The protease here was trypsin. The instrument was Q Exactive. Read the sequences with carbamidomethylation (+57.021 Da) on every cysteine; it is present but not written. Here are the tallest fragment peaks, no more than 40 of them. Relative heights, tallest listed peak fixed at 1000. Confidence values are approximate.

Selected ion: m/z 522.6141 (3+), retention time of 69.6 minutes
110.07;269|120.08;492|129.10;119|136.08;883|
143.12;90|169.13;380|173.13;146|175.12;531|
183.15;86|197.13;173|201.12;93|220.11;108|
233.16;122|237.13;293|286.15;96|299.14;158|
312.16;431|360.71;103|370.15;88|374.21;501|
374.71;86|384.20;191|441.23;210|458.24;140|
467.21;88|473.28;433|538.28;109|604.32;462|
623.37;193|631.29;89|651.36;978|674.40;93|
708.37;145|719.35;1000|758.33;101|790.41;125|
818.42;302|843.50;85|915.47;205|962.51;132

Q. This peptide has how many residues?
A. A total of 14 residues.

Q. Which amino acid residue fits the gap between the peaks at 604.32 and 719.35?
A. The spacing comes out at 115.03. That corresponds to aspartate (D), residue mass 115.03.

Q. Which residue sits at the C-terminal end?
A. Residue: arginine (R).

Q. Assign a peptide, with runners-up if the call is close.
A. VHFGPLPVDMVAQR
Est. probability: 0.99

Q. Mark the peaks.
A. 175.12 (y1), 374.21 (y3), 473.28 (y4), 604.32 (y5), 719.35 (y6), 818.42 (y7), 915.47 (y8), 458.24 (y8^2), 237.13 (b2), 384.20 (b3), 441.23 (b4), 538.28 (b5), 651.36 (b6), 374.71 (b7^2), 962.51 (b9), 286.15 (y2-17), 623.37 (a6), 169.13 (internal PV-28), 197.13 (internal PV), 312.16 (internal PVD), 110.07 (immonium H), 120.08 (immonium F)

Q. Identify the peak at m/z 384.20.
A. mz=384.20; ion=b3; description=the first 3 residues (VHF), charge 1+

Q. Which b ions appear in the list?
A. b2, b3, b4, b5, b6, b7 and b9.

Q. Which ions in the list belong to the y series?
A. y1, y3, y4, y5, y6, y7 and y8.